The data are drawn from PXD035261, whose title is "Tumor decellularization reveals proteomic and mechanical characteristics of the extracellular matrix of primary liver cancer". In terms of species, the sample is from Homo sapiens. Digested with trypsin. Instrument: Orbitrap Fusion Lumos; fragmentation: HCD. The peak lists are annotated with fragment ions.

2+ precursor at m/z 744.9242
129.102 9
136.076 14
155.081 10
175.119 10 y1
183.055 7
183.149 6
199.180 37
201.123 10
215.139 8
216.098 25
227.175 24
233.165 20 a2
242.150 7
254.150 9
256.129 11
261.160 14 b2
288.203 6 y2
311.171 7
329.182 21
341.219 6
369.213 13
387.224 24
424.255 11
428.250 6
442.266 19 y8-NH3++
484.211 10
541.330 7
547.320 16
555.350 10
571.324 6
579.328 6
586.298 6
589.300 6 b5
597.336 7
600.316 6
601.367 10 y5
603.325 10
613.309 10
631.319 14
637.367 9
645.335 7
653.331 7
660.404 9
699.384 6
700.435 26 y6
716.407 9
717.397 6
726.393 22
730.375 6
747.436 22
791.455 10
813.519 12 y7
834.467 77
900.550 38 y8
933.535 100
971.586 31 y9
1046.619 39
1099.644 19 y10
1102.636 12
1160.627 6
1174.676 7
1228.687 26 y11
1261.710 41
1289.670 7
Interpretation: IFEQASIVEALLR (confidence 99%)
Modified residues: none | Molecular formula: C68H113N17O20 | Theoretical neutral mass: 1487.8348 Da | Matched intensity: 23% | Cleavages seen: 9 of 12 | Observed mass: 1487.834 Da | Stretches of unproven order: I1-F2, E9-L11